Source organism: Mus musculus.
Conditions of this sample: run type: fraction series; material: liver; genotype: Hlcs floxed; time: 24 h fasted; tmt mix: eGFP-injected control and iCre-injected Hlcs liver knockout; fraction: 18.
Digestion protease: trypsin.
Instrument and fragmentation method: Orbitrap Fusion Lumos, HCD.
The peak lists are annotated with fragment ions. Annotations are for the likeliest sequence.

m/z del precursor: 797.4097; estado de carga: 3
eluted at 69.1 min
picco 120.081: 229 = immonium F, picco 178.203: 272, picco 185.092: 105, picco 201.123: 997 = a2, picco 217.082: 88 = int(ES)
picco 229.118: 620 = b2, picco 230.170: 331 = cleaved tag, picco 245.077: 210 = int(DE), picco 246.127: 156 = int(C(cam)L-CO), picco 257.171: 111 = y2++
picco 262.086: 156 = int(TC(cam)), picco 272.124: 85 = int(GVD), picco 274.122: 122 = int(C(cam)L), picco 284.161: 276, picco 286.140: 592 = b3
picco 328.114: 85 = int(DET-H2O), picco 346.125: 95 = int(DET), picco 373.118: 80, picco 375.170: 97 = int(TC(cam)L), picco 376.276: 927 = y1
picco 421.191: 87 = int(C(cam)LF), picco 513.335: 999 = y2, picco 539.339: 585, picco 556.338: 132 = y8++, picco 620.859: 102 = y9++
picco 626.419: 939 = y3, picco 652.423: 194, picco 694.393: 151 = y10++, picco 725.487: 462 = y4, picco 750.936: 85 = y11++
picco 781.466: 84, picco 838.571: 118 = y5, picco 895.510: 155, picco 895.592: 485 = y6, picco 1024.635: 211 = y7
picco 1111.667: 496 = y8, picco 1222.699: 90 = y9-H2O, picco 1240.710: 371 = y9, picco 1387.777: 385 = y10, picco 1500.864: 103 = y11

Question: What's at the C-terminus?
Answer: Lysine, K.

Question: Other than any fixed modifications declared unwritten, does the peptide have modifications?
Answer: Yes, list carbamidomethylation on C8 and a TMT 6/10/11-plex tag on K19.

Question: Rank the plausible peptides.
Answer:
1. DLGVDETC(cam)LFESEGLVLHK(tmt) | 99%

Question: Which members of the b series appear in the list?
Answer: b2 and b3.

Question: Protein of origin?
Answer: Growth arrest-specific protein 2 (Gas2, P11862), residues 123 to 141.

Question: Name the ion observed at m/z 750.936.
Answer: Peak at m/z 750.936, assigned y11++: the last 11 residues (LFESEGLVLHK), charge 2+.

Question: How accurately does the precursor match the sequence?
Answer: The calculated m/z is 797.4085, so the error is +1.4 ppm.